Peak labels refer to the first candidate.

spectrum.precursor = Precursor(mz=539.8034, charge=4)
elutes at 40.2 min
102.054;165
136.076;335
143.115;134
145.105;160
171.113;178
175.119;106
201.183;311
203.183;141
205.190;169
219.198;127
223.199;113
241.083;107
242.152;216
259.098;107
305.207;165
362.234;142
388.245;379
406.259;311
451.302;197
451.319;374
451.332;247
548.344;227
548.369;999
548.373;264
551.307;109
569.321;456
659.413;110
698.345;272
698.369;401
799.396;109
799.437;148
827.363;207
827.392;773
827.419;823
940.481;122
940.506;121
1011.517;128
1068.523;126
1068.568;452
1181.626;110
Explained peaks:
102.054: imm. E
136.076: imm. Y
171.113: internal GL
406.259: b1
451.319: y1
548.369: y2
551.307: b2-18
569.321: b2
659.413: y3-17
698.369: b3
827.419: b4
940.481: b5
1011.517: b6
1068.568: b7
1181.626: b8
Matches:
1) (itraq8)-TYEEIAGLVAEQPK(itraq8) (confidence 99%)
Molecular formula: C83[13C]14H158N22[15N]2O30 | Monoisotopic mass: 2155.1986 Da | Error: -6.5 ppm | Bonds covered: 10 of 13 | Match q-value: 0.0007 | Protein's organism: Felis catus | Observed mass: 2155.184 Da

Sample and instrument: Taxon: Felis catus. Sample details: time: 7 days post-infection. enzyme=trypsin. Data acquired on TripleTOF 5600.